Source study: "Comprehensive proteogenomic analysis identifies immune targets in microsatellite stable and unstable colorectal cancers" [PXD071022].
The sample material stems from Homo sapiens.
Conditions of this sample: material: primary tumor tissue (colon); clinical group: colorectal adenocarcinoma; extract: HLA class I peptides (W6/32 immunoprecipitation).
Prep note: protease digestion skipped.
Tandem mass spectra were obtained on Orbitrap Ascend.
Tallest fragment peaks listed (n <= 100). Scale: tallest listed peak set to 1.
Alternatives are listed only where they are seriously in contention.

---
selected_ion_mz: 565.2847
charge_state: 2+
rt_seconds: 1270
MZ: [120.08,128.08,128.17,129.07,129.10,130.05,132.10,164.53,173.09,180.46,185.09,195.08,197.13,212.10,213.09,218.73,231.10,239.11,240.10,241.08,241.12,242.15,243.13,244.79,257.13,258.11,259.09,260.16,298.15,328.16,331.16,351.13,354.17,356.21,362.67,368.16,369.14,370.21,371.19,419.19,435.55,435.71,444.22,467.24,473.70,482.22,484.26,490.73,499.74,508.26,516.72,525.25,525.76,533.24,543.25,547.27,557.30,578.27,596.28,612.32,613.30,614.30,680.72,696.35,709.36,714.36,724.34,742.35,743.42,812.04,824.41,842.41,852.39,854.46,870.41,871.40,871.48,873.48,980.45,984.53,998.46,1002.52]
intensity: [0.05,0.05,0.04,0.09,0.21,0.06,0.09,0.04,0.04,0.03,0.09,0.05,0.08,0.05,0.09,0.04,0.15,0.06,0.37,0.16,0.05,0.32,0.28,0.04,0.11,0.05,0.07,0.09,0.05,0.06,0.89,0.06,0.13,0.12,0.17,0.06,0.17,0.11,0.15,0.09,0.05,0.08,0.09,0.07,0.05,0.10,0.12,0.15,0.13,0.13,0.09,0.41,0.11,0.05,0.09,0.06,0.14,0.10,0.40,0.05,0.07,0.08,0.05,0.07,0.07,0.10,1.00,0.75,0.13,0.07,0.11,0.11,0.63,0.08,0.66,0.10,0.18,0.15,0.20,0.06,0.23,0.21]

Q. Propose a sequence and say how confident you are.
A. EEQRAQQQL
Confidence: confident, 99%

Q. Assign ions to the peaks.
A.
  132.10 y1
  231.10 a2
  240.10 internal-EQ-18
  241.08 b2-18
  242.15 y2-18
  243.13 y2-17
  257.13 internal-QQ
  258.11 internal-EQ
  259.09 b2
  260.16 y2
  328.16 internal-AQQ
  356.21 internal-QRA
  362.67 b6-18(2+)
  369.14 b3-18
  370.21 y3-18
  371.19 y3-17
  435.71 b7(2+)
  484.26 internal-QRAQ
  490.73 b8-18(2+)
  499.74 b8(2+)
  525.25 b4-18
  543.25 b4
  596.28 b5-18
  714.36 a6
  724.34 b6-18
  742.35 b6
  743.42 y6
  842.41 a7
  852.39 b7-18
  870.41 b7
  871.48 y7
  980.45 b8-18
  998.46 b8

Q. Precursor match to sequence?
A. The expected m/z is 565.2835, making the error +2.2 ppm.